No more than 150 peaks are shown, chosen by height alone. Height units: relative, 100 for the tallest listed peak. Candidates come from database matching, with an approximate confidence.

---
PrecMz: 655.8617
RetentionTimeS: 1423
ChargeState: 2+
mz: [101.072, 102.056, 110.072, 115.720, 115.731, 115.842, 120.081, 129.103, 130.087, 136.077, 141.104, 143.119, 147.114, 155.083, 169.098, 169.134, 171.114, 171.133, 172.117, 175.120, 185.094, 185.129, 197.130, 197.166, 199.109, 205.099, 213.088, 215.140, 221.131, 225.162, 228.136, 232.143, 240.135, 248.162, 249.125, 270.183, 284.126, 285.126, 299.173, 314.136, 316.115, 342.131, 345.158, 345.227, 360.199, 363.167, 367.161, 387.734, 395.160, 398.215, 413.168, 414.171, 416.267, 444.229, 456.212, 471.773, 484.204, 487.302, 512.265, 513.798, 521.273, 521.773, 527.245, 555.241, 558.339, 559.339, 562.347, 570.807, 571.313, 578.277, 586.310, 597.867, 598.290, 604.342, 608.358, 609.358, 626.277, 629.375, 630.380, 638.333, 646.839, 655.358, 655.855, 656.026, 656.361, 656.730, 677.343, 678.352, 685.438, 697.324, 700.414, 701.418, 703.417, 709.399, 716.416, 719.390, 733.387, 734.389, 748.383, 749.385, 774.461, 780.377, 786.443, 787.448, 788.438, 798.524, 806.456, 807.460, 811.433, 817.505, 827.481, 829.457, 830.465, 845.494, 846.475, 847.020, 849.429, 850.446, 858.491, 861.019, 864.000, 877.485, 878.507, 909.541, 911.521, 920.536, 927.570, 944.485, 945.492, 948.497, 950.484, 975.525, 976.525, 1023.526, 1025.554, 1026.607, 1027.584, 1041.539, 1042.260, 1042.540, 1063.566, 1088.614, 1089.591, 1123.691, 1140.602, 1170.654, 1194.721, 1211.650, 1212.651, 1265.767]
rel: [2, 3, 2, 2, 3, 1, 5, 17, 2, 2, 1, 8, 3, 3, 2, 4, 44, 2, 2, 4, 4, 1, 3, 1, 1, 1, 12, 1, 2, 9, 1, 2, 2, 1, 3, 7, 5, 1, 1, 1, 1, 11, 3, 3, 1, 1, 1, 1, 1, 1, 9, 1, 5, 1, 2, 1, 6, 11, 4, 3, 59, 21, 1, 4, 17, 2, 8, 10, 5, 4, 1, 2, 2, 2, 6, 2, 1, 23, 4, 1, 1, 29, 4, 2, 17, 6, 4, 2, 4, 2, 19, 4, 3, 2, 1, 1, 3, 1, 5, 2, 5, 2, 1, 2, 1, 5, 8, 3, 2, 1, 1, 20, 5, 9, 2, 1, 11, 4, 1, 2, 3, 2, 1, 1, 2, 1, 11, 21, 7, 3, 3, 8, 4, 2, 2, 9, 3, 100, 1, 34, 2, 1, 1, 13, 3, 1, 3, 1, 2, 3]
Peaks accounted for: y1 +R at 175.120, y2 +G at 232.143, y3 +L at 345.227, y4 +A at 416.267, y5 +A at 487.302, y6 +A at 558.339, y7 +A at 629.375, y8 +A at 700.414, y9 +E at 829.457, y10 +D at 944.485, y11 +P at 1041.539, y11^2 at 521.273, y12 +V at 1140.602, y12^2 at 570.807, y13 +A at 1211.650, b2 +VA at 171.114, b3 +V at 270.183, y11-H2O at 1023.526, y11-H2O^2 at 512.265, a2 at 143.119, internal-VP-CO at 169.134, internal-PD-CO at 185.094, internal-AL at 185.129, internal-VP at 197.130, internal-PD at 213.088, internal-DEA at 316.115, internal-PDE at 342.131, internal-PDEA at 413.168, internal-PDEAA at 484.204, internal-PDEAAA at 555.241, imm E at 102.056, b2 isotope at 172.117, internal-PDEA isotope at 414.171, y11^2 isotope at 521.773, y6 isotope at 559.339, y12^2 isotope at 571.313, y7 isotope at 630.380, y8 isotope at 701.418, y9 isotope at 830.465, y10 isotope at 945.492, y11 isotope at 1042.540, y13 isotope at 1212.651
Shortlist:
1) VAVPDEAAAAALGR, confident
Elemental formula: C56H95N17O19
Monoisotopic mass: 1309.6990 Da
Matched intensity: 59%
Bond coverage: 13 of 13
Protein: 4-hydroxy-3-methylbut-2-en-1-yl diphosphate synthase (flavodoxin) (ispG, A0A8S0Y3Y1)
Protein's organism: Acididesulfobacillus acetoxydans
Observed mass: 1309.709 Da
Likely also present: KIGTFGVAAPVEIARPITK, 3+, precursor 656.73. Ions: y1 at 147.114, y2 at 248.162, y6 at 685.438, b7 at 703.417, b8 at 774.461, y7 at 798.524, b9 at 845.494, y8 at 927.570, y10 at 1123.691, b12 at 1170.654, y11 at 1194.721, y12 at 1265.767

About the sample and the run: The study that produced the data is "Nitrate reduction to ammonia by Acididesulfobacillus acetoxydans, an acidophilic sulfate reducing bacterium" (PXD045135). The sample was taken from Acididesulfobacillus acetoxydans. Sample conditions: strain: DSM 29876; material: cells; medium: anoxic basal medium with glycerol and yeast extract; time: mid-exponential phase; treatment: nitrate as electron acceptor (20 mM nitrate). Digested with trypsin. Spectra were recorded on Orbitrap Exploris 480 using HCD fragmentation.